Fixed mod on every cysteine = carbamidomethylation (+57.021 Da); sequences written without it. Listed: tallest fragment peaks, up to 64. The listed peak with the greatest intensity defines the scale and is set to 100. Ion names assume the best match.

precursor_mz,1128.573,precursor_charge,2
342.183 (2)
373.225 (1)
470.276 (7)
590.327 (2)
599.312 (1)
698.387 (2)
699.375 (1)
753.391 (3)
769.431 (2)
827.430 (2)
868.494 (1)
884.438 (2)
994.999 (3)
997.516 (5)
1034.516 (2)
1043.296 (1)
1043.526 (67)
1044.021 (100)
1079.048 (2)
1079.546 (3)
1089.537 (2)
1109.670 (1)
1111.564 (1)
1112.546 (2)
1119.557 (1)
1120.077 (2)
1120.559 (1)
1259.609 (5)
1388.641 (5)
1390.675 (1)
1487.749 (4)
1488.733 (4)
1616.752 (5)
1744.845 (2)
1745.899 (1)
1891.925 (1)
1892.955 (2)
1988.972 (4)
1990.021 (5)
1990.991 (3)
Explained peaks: y6 (590.33), y7 (753.39), y8 (884.44), y10 (1112.55), y12 (1388.64), y13 (1487.75), y14 (1616.75), y15 (1744.85), y16 (1891.93), y17 (1988.97), y17++ (995.00), y18++ (1043.53), y19++ (1079.05), b7 (769.43), b8 (868.49), b9 (997.52), b11 (1259.61), y18-H2O++ (1034.52), precursor-H2O++ (1119.56), precursor-NH3++ (1120.08), internal-PPF (342.18), internal-PFK (373.23), internal-PPFK (470.28), internal-PPFKEV (698.39), y18++ M+1 (1044.02), y19++ M+1 (1079.55)
Top hit: VAPPFKEVEFDIMYGTGISR - 0.99
Modified residues: none; Molecular formula: C104H158N24O30S; Calculated monoisotopic mass: 2255.1296 Da; Backbone bonds with an ion: 14 of 19; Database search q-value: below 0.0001; Order not fixed by the main ion series: G15-R20

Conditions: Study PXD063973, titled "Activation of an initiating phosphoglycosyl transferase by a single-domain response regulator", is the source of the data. Species: Myxococcus xanthus DK 1622. Sample conditions: strain: DK1622 background; material: cells. For digestion, trypsin was used. Recorded with HCD fragmentation (instrument: Orbitrap Exploris 480).